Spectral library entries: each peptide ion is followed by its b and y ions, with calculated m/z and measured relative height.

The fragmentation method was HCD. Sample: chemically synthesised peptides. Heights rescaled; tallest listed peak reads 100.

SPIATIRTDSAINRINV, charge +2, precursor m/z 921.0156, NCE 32
Mz 955.521 i 100 id b9 | Mz 886.510 i 95 id y8 | Mz 748.913 i 49 id b14++ | Mz 862.476 i 29 id b16++ | Mz 298.176 i 23 id b3 | Mz 1102.585 i 22 id y10 |
Mz 1113.590 i 19 id b11 | Mz 185.092 i 16 id b2 | Mz 369.213 i 16 id b4 | Mz 805.455 i 15 id b15++ | Mz 470.261 i 13 id b5 | Mz 1226.674 i 11 id b12 |
Mz 739.446 i 9 id b7 | Mz 1001.537 i 9 id y9 | Mz 232.129 i 8 id y2 | Mz 615.357 i 8 id y5 | Mz 501.314 i 6 id y4 | Mz 772.431 i 6 id y14++ |
Mz 840.494 i 6 id b8 | Mz 877.500 i 6 id y16++ | Mz 1340.717 i 6 id b13 | Mz 686.389 i 5 id y12++ | Mz 736.913 i 5 id y13++ | Mz 828.973 i 4 id y15++ |
Mz 1042.553 i 4 id b10 | Mz 728.441 i 3 id y6

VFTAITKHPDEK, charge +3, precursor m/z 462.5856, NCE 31
Mz 570.306 i 100 id y10++ | Mz 488.235 i 65 id y4 | Mz 854.437 i 59 id y7 | Mz 643.841 i 53 id y11++ | Mz 276.155 i 51 id y2 | Mz 519.783 i 42 id y9++ |
Mz 625.294 i 39 id y5 | Mz 484.264 i 34 id y8++ | Mz 247.144 i 30 id b2 | Mz 967.521 i 26 id y8 | Mz 753.389 i 19 id y6 | Mz 147.113 i 18 id y1 |
Mz 427.722 i 16 id y7++ | Mz 1038.558 i 12 id y9 | Mz 391.182 i 9 id y3 | Mz 377.198 i 3 id y6++ | Mz 313.151 i 2 id y5++

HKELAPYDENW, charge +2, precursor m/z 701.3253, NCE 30
Mz 579.325 i 100 id b5 | Mz 205.097 i 49 id y1 | Mz 477.738 i 48 id b8++ | Mz 599.280 i 42 id b10++ | Mz 319.140 i 37 id y2 | Mz 823.326 i 29 id y6 |
Mz 1083.510 i 26 id b9 | Mz 266.161 i 25 id b2 | Mz 1197.553 i 25 id b10 | Mz 954.468 i 23 id b8 | Mz 508.288 i 21 id b4 | Mz 542.259 i 20 id b9++ |
Mz 839.441 i 15 id b7 | Mz 420.224 i 14 id b7++ | Mz 448.183 i 10 id y3

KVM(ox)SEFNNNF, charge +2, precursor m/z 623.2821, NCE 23
Mz 540.743 i 100 id b9++ | Mz 966.435 i 77 id b8 | Mz 852.392 i 66 id b7 | Mz 375.206 i 59 id b3 | Mz 591.281 i 59 id b5 | Mz 738.349 i 53 id b6 |
Mz 483.721 i 42 id b8++ | Mz 280.129 i 38 id y2 | Mz 1080.478 i 34 id b9 | Mz 166.086 i 27 id y1 | Mz 394.172 i 15 id y3 | Mz 655.283 i 11 id y5 |
Mz 228.171 i 10 id b2 | Mz 426.700 i 9 id b7++ | Mz 508.215 i 9 id y4 | Mz 462.238 i 8 id b4 | Mz 871.358 i 8 id y7

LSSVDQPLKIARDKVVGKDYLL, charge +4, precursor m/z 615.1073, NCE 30
Mz 782.113 i 100 id y21+++ | Mz 753.102 i 95 id y20+++ | Mz 201.123 i 35 id b2 | Mz 738.414 i 27 id b20+++ | Mz 914.556 i 21 id y16++ | Mz 691.069 i 19 id y18+++ |
Mz 776.446 i 18 id b14++ | Mz 724.091 i 17 id y19+++ | Mz 132.102 i 11 id y1 | Mz 653.380 i 10 id y11++ | Mz 776.109 i 10 id b21+++ | Mz 745.440 i 7 id y13++ |
Mz 1036.099 i 7 id y18++ | Mz 245.186 i 6 id y2 | Mz 652.726 i 6 id y17+++ | Mz 809.488 i 6 id y14++ | Mz 610.040 i 5 id y16+++ | Mz 807.461 i 5 id y7 |
Mz 688.898 i 4 id y12++ | Mz 708.393 i 4 id y6 | Mz 603.019 i 2 id b17+++ | Mz 906.529 i 2 id y8 | Mz 978.586 i 2 id y17++ | Mz 575.329 i 1 id y10++ |
Mz 866.030 i 1 id y15++